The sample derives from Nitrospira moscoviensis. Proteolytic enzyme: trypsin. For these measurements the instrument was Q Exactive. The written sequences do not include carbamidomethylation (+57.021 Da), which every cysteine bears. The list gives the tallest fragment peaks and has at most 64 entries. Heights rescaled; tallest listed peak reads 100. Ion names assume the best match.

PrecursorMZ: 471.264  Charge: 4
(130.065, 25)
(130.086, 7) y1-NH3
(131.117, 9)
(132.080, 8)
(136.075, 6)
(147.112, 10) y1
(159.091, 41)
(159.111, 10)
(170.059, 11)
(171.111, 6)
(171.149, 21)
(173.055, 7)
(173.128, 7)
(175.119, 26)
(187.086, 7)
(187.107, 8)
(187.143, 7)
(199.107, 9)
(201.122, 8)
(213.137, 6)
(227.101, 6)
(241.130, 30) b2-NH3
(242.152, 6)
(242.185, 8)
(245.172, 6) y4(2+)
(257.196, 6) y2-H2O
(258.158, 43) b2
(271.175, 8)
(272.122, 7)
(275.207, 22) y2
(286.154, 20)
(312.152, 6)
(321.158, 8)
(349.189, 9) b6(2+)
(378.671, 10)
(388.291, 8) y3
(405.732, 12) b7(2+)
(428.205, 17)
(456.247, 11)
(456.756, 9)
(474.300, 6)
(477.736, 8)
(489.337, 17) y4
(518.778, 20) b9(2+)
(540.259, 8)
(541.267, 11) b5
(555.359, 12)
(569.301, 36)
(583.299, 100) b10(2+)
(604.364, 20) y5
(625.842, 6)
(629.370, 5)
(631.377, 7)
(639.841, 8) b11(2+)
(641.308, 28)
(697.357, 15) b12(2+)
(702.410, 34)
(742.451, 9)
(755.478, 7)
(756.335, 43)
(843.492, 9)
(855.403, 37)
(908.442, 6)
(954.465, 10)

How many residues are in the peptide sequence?
A total of 16 residues.

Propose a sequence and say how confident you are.
TRPADRLEPELDTIKK, very high
Looks chimeric with: GDVWVVDTNNHR, 3+, precursor 471.23. Ions: 173.055 -> b2, 175.119 -> y1, 272.122 -> b3, 540.259 -> y4, 641.308 -> y5, 756.335 -> y6, 855.403 -> y7, 954.465 -> y8